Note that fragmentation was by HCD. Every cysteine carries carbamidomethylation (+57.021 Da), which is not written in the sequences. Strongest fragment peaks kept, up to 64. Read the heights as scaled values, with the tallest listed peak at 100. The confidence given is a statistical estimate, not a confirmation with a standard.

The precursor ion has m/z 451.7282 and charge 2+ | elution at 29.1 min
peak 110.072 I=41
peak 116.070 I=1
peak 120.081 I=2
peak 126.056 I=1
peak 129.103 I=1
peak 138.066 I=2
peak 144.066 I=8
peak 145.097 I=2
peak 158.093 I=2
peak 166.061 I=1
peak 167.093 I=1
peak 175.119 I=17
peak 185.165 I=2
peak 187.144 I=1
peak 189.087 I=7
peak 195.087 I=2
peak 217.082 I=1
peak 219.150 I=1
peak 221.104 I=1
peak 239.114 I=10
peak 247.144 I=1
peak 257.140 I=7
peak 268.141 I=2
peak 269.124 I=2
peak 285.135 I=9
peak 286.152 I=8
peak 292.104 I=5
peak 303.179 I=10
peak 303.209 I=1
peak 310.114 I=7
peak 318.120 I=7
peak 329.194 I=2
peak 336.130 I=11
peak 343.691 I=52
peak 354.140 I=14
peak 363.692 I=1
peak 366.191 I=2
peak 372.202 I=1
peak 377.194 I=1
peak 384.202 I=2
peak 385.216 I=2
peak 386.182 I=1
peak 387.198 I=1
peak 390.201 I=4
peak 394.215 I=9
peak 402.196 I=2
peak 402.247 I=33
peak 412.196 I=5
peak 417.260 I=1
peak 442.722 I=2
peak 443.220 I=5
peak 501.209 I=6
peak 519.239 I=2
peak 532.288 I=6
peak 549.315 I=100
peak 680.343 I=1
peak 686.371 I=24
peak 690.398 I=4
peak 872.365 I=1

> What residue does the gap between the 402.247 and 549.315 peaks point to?
That is a gap of 147.068, so it matches phenylalanine (F) (residue mass 147.068).

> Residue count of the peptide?
7 amino acid residues.

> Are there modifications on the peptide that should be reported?
Modifications to report: none.

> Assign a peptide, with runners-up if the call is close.
DTHFVQR (firm, 99%)

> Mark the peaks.
y1	175.119
y2	303.179
y3	402.247
y4	549.315
y5	686.371
y5++	343.691
y6++	394.215
b2	217.082
b3	354.140
b4	501.209
y1-NH3	158.093
y2-NH3	286.152
y3-NH3	385.216
y4-NH3	532.288
b3-H2O	336.130
a2	189.087
precursor-H2O++	442.722
FV-CO internal	219.150
TH-H2O internal	221.104
TH internal	239.114
FV internal	247.144
HF-CO internal	257.140
HF internal	285.135
HFV internal	384.202
THF internal	386.182
Imm-H	110.072
Imm-F	120.081

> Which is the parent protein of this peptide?
DNA-directed RNA polymerase III subunit RPC3 (POLR3C, Q9BUI4), residues 153 to 159.

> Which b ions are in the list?
b2, b3 and b4.

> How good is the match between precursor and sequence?
Calculated m/z: 451.7276; error: +1.4 ppm.